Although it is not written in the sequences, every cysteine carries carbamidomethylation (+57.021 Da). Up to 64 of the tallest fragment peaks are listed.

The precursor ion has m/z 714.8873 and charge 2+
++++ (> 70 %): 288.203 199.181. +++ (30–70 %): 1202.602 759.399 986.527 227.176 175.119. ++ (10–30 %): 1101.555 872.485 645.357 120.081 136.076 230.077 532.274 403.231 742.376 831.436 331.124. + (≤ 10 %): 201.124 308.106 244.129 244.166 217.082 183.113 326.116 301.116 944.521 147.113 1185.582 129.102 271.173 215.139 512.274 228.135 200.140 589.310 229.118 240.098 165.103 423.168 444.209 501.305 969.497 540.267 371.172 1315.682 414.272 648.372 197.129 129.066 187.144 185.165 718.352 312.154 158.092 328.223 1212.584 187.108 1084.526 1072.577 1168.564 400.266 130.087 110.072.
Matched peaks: 175.12: y1 +R, 288.20: y2 +L, 403.23: y3 +D, 532.27: y4 +E, 645.36: y5 +L, 759.40: y6 +N, 872.49: y7 +L, 986.53: y8 +N, 1101.56: y9 +D, 1202.60: y10 +T, 1315.68: y11 +L, 227.18: b2 +LL, 328.22: b3 +T, 158.09: y1-NH3, 271.17: y2-NH3, 742.38: y6-NH3, 969.50: y8-NH3, 1084.53: y9-NH3, 1185.58: y10-NH3, 540.27: b5-NH3, 199.18: a2, 187.14: internal LT-CO, 197.13: internal LT-H2O, 200.14: internal NL-CO, 201.12: internal DL-CO, 215.14: internal LT, 217.08: internal TD, 228.14: internal NL, 229.12: internal DL, 230.08: internal DN, 331.12: internal TDN, 444.21: internal LTDN
Possible peptides:
- LLTDNLNLEDLR 99%
PTMs: none | Matched intensity: 75% | Cleavages seen: 11 of 11 | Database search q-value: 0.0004 | Protein's organism: Spodoptera frugiperda

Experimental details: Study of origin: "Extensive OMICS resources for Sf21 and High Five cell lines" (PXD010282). Species in the dataset: Spodoptera frugiperda and Trichoplusia ni. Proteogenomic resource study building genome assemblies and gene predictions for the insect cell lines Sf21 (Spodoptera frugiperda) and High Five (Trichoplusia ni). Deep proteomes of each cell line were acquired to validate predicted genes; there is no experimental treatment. The peptides come from proteins digested with trypsin. Fragment m/z values are singly charged equivalents where a charge could be assigned, and as recorded otherwise.